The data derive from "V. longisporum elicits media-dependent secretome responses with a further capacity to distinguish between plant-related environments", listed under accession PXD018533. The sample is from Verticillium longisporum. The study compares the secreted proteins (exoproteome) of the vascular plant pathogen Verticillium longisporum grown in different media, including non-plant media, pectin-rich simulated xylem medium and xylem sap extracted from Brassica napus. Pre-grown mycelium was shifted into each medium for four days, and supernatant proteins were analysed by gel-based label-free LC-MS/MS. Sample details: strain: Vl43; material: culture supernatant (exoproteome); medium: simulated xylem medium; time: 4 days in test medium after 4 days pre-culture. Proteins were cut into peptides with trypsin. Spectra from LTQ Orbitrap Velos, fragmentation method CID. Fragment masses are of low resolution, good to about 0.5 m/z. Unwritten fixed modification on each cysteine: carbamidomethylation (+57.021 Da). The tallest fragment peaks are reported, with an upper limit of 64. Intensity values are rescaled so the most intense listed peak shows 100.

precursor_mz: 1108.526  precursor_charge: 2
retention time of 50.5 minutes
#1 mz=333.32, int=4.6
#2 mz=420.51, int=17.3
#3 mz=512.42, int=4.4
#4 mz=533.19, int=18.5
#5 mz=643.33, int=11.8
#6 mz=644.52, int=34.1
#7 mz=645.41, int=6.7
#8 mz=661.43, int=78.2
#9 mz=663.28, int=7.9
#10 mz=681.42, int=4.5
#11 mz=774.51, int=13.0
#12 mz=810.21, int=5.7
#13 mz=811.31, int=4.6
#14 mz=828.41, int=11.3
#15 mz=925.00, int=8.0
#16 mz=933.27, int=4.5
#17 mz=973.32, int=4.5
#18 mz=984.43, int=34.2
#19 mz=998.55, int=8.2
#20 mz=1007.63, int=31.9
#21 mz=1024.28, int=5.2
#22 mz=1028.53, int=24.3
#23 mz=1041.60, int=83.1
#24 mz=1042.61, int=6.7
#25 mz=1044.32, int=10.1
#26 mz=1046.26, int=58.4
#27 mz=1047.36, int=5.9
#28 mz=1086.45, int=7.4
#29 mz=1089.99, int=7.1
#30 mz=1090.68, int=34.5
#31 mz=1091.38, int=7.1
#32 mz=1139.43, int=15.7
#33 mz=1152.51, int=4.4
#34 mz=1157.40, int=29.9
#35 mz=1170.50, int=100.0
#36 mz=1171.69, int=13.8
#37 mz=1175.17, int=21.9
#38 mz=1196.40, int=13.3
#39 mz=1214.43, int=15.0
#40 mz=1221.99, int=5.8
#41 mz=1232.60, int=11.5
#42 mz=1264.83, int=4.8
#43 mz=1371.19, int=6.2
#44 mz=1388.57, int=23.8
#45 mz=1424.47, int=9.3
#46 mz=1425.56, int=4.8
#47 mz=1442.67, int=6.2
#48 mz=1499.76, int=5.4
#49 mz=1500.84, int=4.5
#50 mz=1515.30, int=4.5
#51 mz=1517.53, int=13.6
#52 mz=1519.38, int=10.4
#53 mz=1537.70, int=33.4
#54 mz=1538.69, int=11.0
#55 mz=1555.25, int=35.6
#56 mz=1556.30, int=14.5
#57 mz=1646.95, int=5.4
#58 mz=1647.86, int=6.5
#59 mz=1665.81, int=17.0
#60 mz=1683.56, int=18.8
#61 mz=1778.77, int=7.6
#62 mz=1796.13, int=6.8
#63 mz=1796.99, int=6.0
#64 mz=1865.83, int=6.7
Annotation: 533.19 [y_5], 661.43 [y_6], 774.51 [y_7], 984.43 [y_9], 1041.60 [y_10], 1170.50 [y_11], 1388.57 [y_12], 1517.53 [y_13], 1007.63 [y_17²⁺], 828.41 [b_7], 1046.26 [b_8], 1175.17 [b_9], 1232.60 [b_10], 1442.67 [b_12], 1683.56 [b_14], 643.33 [y_6-H2O], 1152.51 [y_11-H2O], 1499.76 [y_13-H2O], 925.00 [y_16-H2O²⁺], 998.55 [y_17-H2O²⁺], 810.21 [b_7-H2O], 1157.40 [b_9-H2O], 1214.43 [b_10-H2O], 1424.47 [b_12-H2O], 1665.81 [b_14-H2O], 1778.77 [b_15-H2O], 1865.83 [b_16-H2O], 1042.61 [y_10 isotope], 1047.36 [b_8 isotope], 1171.69 [y_11 isotope], 1425.56 [b_12-H2O isotope], 1500.84 [y_13-H2O isotope]
ID: TTFGYEEW(diox)EGPLIQISGEK
Chance of being right: 90%
Alternatives: none
Modifications: dioxidation on W8
Formula: C100H146N22O35
Monoisotopic mass: 2215.0321 Da
Intensity explained: 65%
Bond coverage: 9 of 18
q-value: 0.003
Observed mass: 2215.037 Da